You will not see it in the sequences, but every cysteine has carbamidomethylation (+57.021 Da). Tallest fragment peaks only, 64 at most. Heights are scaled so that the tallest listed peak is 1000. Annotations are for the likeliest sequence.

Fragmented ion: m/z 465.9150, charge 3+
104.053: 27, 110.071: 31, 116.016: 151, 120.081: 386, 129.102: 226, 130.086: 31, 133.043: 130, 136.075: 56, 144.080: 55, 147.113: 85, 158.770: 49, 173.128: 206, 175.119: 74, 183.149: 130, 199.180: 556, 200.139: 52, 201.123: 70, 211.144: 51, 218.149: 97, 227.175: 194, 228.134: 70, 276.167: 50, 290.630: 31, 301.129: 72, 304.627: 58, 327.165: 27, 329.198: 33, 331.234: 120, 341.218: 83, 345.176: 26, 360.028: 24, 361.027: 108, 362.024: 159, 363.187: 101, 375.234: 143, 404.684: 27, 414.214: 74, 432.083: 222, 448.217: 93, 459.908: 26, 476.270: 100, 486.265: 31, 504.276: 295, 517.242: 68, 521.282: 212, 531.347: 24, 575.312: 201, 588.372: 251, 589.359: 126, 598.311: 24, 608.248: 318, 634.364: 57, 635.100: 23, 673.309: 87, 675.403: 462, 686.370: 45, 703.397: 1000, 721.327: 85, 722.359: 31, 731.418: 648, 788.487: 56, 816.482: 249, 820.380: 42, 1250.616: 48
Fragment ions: 120.08 (Imm-F), 129.10 (y1-H2O), 130.09 (y1-NH3), 133.04 (Imm-C(cam)), 147.11 (y1), 200.14 (y2-H2O), 201.12 (y2-NH3), 218.15 (y2), 304.63 (b5^2), 329.20 (y7-H2O^2), 331.23 (y3), 345.18 (int LSGS), 404.68 (b7^2), 448.22 (b4), 459.91 (parent-H2O^3), 531.35 (y5), 588.37 (y6), 608.25 (b5), 675.40 (y7), 721.33 (b6), 788.49 (y8), 1250.62 (y12-NH3)
Assignment: KDGFCLSGSILAK (0.99)
PTMs: only the fixed ones
Formula: C61H102N16O19S
Monoisotopic mass: 1394.7228 Da
Precursor mass error: +0.3 ppm
Explained intensity: 31%
Bonds covered: 8 of 12
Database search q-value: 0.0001
Measured neutral mass: 1394.723 Da
Order taken from the database: K1-F4, S9-I10

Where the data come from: The specimen is from Homo sapiens. DSP-crosslinked HCT116 lysates; antibody pull-down on protein G magnetic beads, on-column trypsin digestion, C18 StageTips; 50 cm PepMap column, 140 min gradient, Q Exactive Plus, data-dependent top-10 HCD; MaxQuant/Andromeda peak lists. The sample: strain: HCT116; material: cells; treatment: DSP crosslinking; extract: immunoprecipitation, on-bead tryptic digest. Proteins were digested with trypsin. Data acquired on Q Exactive Plus. Multiply charged fragments may be listed at their singly charged m/z, since the data were charge-deconvoluted.